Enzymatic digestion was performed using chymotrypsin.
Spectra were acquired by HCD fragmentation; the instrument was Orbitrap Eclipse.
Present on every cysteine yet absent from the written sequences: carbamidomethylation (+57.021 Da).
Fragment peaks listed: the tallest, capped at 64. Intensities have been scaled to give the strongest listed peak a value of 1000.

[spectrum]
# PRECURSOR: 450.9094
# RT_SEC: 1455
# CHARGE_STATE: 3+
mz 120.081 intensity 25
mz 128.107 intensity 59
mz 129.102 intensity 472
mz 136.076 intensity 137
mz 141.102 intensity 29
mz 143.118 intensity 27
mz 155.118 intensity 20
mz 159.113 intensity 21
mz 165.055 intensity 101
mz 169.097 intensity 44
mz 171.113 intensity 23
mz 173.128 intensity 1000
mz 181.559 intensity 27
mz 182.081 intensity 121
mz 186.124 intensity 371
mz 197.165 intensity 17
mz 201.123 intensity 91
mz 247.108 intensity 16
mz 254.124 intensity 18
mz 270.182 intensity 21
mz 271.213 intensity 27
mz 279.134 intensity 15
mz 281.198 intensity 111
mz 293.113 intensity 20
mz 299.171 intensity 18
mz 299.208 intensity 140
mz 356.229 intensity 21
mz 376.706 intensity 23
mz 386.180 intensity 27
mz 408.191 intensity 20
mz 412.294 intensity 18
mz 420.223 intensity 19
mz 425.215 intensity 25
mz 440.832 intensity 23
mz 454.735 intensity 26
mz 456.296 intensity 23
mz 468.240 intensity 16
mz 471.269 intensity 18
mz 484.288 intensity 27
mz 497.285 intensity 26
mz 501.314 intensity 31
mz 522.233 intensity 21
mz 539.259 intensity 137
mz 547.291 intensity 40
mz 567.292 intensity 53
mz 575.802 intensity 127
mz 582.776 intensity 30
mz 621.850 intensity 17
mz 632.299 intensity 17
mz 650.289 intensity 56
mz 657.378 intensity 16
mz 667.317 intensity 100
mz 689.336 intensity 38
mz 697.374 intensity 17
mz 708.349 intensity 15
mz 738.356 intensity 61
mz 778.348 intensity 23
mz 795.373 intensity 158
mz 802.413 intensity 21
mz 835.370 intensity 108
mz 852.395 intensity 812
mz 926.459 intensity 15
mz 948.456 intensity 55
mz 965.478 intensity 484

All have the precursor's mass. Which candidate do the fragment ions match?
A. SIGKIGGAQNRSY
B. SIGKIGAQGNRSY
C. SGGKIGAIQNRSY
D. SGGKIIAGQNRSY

(A)
Matched b and y ions: 11 for A, 9 for B, 5 for C and 6 for D.

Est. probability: 0.99
Marked peaks: 136.076 -> immonium Y | 143.118 -> int(IG-CO) | 171.113 -> int(IG) | 173.128 -> a2+ | 182.081 -> y1+ | 186.124 -> int(GK) | 201.123 -> b2+ | 299.171 -> int(IGGA) | 299.208 -> int(IGK) | 356.229 -> int(GKIG) | 408.191 -> y3-NH3+ | 412.294 -> int(IGKI) | 425.215 -> y3+ | 522.233 -> y4-NH3+ | 539.259 -> y4+ | 547.291 -> y10++ | 567.292 -> y11-NH3++ | 575.802 -> y11++ | 650.289 -> y5-NH3+ | 667.317 -> y5+ | 738.356 -> y6+ | 778.348 -> y7-NH3+ | 795.373 -> y7+ | 835.370 -> y8-NH3+ | 852.395 -> y8+ | 948.456 -> y9-NH3+ | 965.478 -> y9+